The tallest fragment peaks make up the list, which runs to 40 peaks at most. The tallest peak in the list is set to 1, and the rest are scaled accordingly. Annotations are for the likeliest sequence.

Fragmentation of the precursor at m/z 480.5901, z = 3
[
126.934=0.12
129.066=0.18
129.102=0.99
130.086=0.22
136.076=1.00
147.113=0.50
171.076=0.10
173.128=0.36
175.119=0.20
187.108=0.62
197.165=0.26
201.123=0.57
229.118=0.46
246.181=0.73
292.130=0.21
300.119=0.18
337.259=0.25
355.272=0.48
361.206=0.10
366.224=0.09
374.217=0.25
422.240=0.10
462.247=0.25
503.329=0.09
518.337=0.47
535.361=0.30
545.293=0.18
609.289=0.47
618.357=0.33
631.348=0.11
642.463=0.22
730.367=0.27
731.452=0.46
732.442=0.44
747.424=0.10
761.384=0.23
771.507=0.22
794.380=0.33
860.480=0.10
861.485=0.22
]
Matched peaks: 147.113 (y1 +K) | 246.181 (y2 +V) | 361.206 (y3 +D) | 462.247 (y4 +T) | 609.289 (y5 +M(+15.99)) | 794.380 (y7 +GQ) | 355.272 (b3 +KLI) | 518.337 (b4 +Y) | 129.102 (y1-H2O) | 130.086 (y1-NH3) | 545.293 (y5-CH4SO) | 337.259 (b3-H2O) | 136.076 (immonium Y)
Best match: KLIYQGQM(+15.99)TDVK, 0.99
Modified residues: oxidation on M8
Monoisotopic mass: 1438.7490 Da
Intensity explained: 47%
Cleavages seen: 8 of 11
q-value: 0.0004
Neutral mass: 1438.748 Da
Residues the ladder does not order: K1-I3, G6-Q7

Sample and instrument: The digest was prepared with trypsin. These are HCD spectra.